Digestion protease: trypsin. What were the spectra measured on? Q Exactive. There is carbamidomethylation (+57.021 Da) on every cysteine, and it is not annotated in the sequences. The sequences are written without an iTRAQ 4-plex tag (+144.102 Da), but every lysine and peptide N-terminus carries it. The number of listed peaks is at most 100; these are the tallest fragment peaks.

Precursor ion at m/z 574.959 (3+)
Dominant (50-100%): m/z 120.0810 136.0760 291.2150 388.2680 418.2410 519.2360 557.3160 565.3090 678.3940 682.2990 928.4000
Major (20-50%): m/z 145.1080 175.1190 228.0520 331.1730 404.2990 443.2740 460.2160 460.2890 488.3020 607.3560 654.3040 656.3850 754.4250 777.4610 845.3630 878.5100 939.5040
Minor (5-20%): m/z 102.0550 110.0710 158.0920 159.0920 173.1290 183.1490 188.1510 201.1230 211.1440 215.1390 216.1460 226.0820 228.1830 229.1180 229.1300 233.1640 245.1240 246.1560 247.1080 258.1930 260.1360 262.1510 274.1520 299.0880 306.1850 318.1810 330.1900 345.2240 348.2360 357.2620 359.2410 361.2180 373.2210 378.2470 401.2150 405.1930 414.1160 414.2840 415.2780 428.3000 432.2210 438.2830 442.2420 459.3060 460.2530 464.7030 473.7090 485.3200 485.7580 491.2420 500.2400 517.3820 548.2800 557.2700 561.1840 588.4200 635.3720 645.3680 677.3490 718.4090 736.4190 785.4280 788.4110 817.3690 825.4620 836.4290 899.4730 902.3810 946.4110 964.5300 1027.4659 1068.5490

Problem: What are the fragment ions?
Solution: y1 +R at 175.1190 | y2 +S at 262.1510 | y3 +V at 361.2180 | y4 +G at 418.2410 | y5 +F at 565.3090 | y6 +L at 678.3940 | y7 +V at 777.4610 | y8 +T at 878.5100 | b1 +E at 274.1520 | b2 +M at 405.1930 | b3 +N at 519.2360 | b4 +Y at 682.2990 | b5 +Y at 845.3630 | b6 +T at 946.4110 | y1-NH3 at 158.0920 | y2-NH3 at 245.1240 | y4-NH3 at 401.2150 | y5-NH3 at 548.2800 | b6-H2O at 928.4000 | b7-H2O at 1027.4659 | a1 at 246.1560 | a3 at 491.2420 | a4 at 654.3040 | a5 at 817.3690 | internal TV-CO at 173.1290 | internal TV at 201.1230 | internal LFG at 318.1810 | E immonium at 102.0550 | F immonium at 120.0810 | Y immonium at 136.0760 | whole tag at 145.1080

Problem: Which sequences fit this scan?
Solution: EMNYYTVLFGVSR (0.99)

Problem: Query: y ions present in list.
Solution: y1, y2, y3, y4, y5, y6, y7 and y8.

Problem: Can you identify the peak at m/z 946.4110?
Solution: The signal at m/z 946.4110 corresponds to b6, namely the first 6 residues (EMNYYT), charge 1+.

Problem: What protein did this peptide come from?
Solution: Citrate synthase, mitochondrial (Cs, Q9CZU6), residues 416 to 428; number of other genes with the same peptide: 1.

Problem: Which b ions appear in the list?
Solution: b1, b2, b3, b4, b5 and b6.